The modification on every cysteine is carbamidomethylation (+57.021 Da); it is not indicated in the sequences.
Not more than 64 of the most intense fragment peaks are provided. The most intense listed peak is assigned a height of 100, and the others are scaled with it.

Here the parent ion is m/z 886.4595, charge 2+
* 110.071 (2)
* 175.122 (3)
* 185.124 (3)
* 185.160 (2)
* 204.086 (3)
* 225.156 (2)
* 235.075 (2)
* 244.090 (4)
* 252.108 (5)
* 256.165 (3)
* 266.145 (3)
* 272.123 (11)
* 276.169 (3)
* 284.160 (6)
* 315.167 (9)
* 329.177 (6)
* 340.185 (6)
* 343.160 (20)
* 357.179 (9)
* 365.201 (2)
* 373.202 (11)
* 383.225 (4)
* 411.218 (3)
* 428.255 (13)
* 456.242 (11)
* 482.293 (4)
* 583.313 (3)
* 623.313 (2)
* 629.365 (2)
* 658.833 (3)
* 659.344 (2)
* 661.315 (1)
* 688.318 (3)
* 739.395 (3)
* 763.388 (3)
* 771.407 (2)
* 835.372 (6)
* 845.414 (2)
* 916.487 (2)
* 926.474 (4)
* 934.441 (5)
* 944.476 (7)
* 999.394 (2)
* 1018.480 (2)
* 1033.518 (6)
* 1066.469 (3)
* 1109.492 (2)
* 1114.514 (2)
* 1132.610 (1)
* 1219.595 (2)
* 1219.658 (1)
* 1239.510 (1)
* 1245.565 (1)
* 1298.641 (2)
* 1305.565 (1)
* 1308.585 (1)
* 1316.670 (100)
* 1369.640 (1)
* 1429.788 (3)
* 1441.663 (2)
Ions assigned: y3 (373.202); y6 (688.318); y7 (835.372); y8 (934.441); y9 (1033.518); y10 (1132.610); y12 (1316.670); y12²⁺ (658.833); b3 (272.123); b4 (343.160); b5 (456.242); b8 (739.395); y12-H2O (1298.641); a4 (315.167); internal-GDA (244.090); internal-PSV (284.160); internal-PSVV (383.225); internal-PSVVV (482.293); internal-PSVVVF (629.365)
Possible sequences:
* VGDAIPSVVVFEGEPEK [0.99]
Calculated monoisotopic mass: 1770.9040 Da
Error: +0.3 ppm
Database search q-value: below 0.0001
Stretches of unproven order: V1-D3, P6-S7, E12-E14, P15-K17

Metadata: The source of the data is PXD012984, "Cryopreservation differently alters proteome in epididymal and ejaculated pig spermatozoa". Organism of origin: Sus scrofa domesticus. Protease: trypsin. Instrument = TripleTOF 5600.